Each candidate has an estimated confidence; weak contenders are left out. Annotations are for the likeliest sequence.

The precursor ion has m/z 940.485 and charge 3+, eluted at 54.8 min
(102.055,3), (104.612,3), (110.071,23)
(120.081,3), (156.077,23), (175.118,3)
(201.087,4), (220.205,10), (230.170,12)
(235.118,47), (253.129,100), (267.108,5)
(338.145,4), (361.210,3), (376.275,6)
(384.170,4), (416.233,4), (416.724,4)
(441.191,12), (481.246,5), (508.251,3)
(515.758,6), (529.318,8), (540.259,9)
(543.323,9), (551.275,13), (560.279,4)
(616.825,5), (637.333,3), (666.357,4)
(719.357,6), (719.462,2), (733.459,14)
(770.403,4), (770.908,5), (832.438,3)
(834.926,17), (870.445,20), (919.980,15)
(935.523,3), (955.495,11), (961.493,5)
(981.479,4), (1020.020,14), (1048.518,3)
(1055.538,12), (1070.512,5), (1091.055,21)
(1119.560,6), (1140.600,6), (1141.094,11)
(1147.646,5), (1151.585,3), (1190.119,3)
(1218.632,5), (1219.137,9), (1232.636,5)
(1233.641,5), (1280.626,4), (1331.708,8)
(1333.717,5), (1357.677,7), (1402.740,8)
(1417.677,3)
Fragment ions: [(156.077, "y1 +H"), (253.129, "y2 +P"), (384.170, "y3 +M"), (441.191, "y4 +G"), (540.259, "y5 +V"), (981.479, "y10"), (1151.585, "y12 +AV"), (1280.626, "y13 +E"), (1417.677, "y14 +H"), (361.210, "b1 +(tmt)-M"), (719.357, "b5"), (832.438, "b6 +I"), (961.493, "b7 +E"), (1048.518, "b8 +S"), (1119.560, "b9 +A"), (1232.636, "b10 +L"), (1331.708, "b11 +V"), (1402.740, "b12 +A"), (770.403, "b13^2+ +H"), (834.926, "b14^2+ +E"), (870.445, "b15^2+ +A"), (919.980, "b16^2+ +V"), (955.495, "b17^2+ +A"), (1020.020, "b18^2+ +E"), (1055.538, "b19^2+ +A"), (1091.055, "b20^2+ +A"), (1190.119, "b22^2+ +VV"), (1218.632, "b23^2+ +G"), (235.118, "y2-H2O"), (201.087, "AE internal"), (267.108, "HE internal"), (338.145, "AHE internal"), (102.055, "imm(E)"), (110.071, "imm(H)"), (230.170, "tag ion"), (770.908, "b13^2+ 13C"), (1219.137, "b23^2+ 13C"), (1233.641, "b10 13C")]
Assignment: (tmt)-MGTAEIESALVAHEAVAEAAVVGMPH 99%
Chemical formula: C119[13C]4H200N31[15N]O39S2; Monoisotopic mass: 2818.4196 Da; Intensity explained: 75%; Organism: Oceanidesulfovibrio marinus; Observed mass: 2818.433 Da; Order not fixed by the main ion series: G2-E5

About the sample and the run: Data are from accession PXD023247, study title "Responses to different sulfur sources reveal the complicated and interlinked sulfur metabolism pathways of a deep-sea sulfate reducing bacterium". Sample source (organism): Oceanidesulfovibrio marinus. A sulfate-reducing bacterium isolated from deep-sea cold seep sediment was grown in sulfate-reducing medium with different added sulfur sources (sulfate, thiosulfate, sulfite, sulfide) or incubated in situ at a cold seep versus the laboratory, and its proteome was compared by TMT-labelled quantitative proteomics. The runs are high-pH reverse-phase fractions of a pooled TMT-labelled peptide mixture. Sample conditions: run type: fraction series; strain: CS1; material: cells. Cleaved with trypsin. Run on Q Exactive Plus, fragmented with HCD.